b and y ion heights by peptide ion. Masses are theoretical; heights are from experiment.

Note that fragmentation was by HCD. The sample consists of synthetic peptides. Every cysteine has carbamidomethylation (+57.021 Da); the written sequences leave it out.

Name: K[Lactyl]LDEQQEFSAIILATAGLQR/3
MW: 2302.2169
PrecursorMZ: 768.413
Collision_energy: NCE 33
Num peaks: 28
175.119 25 y1
303.178 5 y2
314.207 10 b2
343.671 3 b5++
407.701 6 b6++
416.262 8 y3
429.234 8 b3
472.222 22 b7++
473.283 49 y4
544.320 37 y5
545.756 9 b8++
558.277 7 b4
589.272 8 b9++
624.791 4 b10++
645.368 55 y6
681.333 6 b11++
686.336 13 b5
716.405 100 y7
814.394 17 b6
829.489 81 y8
942.573 49 y9
943.437 33 b7
1055.657 13 y10
1090.505 6 b8
1126.694 4 y11
1213.726 3 y12
1248.574 27 b10
1361.658 12 b11

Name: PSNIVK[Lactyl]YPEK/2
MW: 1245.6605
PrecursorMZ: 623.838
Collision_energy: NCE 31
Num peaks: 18
147.113 65 y1
185.092 54 b2
276.155 9 y2
299.135 100 b3
356.205 11 b6++
373.208 81 y3
412.219 38 b4
418.232 7 y6++
511.287 6 b5
536.271 53 y4
711.404 4 b6
736.388 58 y5
835.456 84 y6
874.467 9 b7
948.540 21 y7
971.520 4 b8
1062.583 46 y8
1149.615 52 y9

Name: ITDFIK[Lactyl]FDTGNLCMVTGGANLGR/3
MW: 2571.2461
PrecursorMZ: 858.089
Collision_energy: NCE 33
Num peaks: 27
175.119 8 y1
215.139 12 b2
232.140 7 y2
330.166 10 b3
345.224 4 y3
373.201 2 y8++
422.735 1 y9++
459.267 7 y4
477.234 19 b4
530.305 6 y5
577.292 2 b9++
587.326 19 y6
590.318 8 b5
624.813 1 y12++
644.347 62 y7
719.367 3 b12++
745.395 100 y8
790.435 13 b6
844.464 42 y9
937.503 6 b7
975.504 34 y10
1052.530 4 b8
1153.578 2 b9
1210.599 2 b10
1324.642 6 b11
1419.683 1 y14
1437.726 6 b12

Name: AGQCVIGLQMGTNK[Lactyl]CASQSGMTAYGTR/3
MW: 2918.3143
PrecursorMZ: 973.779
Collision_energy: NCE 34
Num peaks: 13
129.066 12 b2
175.119 63 y1
257.124 36 b3
333.188 59 y3
496.251 48 y4
567.289 22 y5
668.336 43 y6
686.329 25 b7
856.398 66 y8
943.430 100 y9
1071.489 45 y10
1158.521 93 y11
1229.558 73 y12

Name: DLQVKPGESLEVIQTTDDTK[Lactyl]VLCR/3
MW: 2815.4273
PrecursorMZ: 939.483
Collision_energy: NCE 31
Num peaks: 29
175.119 60 y1
229.118 41 b2
357.177 100 b3
424.737 1 y6++
434.232 1 b8++
456.245 39 b4
477.748 4 b9++
534.290 5 b10++
539.763 10 y8++
584.340 11 b5
598.812 35 b11++
648.346 10 b12++
681.393 1 b6
738.414 1 b7
768.917 2 b14++
810.917 2 y13++
867.457 10 b8
927.478 3 b17++
954.489 24 b9
963.493 4 y7
1067.573 14 b10
1179.567 1 y9
1181.102 1 y20++
1185.108 3 b21++
1196.616 38 b11
1280.615 2 y10
1295.684 35 b12
1408.768 14 b13
1521.758 1 y12

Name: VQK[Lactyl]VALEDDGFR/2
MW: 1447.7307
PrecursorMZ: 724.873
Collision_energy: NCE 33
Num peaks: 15
175.119 35 y1
228.134 54 b2
356.224 16 b6++
379.209 78 y3
428.250 90 b3
478.258 6 b8++
494.236 32 y4
511.251 15 y9++
527.319 6 b4
609.263 22 y5
738.305 28 y6
851.389 35 y7
922.427 100 y8
1021.495 55 y9
1221.611 24 y10

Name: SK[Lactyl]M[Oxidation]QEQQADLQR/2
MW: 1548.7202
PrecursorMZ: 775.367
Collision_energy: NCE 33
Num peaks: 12
175.119 100 y1
288.155 99 b2
303.178 35 y2
416.262 64 y3
435.191 37 b3
531.289 21 y4
602.326 51 y5
692.292 15 b5
730.384 35 y6
858.443 32 y7
987.485 43 y8
1115.544 43 y9

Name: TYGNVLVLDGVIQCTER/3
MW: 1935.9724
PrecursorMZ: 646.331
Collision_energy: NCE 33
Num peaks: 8
175.119 100 y1
304.162 18 y2
565.240 28 y4
693.298 64 y5
747.404 27 b7
806.383 86 y6
962.472 23 y8
1077.499 34 y9